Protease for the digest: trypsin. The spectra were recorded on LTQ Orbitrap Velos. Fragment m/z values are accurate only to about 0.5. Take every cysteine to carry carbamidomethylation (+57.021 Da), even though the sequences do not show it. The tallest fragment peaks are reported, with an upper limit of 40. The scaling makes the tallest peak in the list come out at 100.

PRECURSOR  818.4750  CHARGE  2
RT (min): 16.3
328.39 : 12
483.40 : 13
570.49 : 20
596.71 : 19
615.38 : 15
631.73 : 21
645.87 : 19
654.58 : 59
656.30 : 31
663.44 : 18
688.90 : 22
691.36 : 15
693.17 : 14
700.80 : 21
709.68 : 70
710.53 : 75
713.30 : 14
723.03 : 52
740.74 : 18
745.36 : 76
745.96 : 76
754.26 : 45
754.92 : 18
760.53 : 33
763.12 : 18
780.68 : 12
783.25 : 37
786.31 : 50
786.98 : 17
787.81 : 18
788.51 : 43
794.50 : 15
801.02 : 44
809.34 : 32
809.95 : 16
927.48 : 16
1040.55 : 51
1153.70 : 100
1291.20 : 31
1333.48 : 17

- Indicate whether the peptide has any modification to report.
  The answer is no.

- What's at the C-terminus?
  Lysine (K).

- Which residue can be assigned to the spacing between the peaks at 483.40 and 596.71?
  Measured gap 113.31 versus residue mass 113.08: a match to leucine or isoleucine (L/I).

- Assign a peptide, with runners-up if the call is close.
  RKHQITYLIHQAK
How sure: secure
Lower-ranked matches: none

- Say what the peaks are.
  1153.70 is b9, 709.68 is y6, 809.34 is prec-H2O 2+, 596.71 is y5, 740.74 is y12 2+, 663.44 is b5, 927.48 is b7, 483.40 is y4, 328.39 is y3-H2O

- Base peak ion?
  The peak at m/z 1153.70 comes from b9, that is, the first 9 residues (RKHQITYLI), charge 1+.

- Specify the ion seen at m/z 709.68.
  For m/z 709.68, the assignment is y6: the last 6 residues (LIHQAK), charge 1+.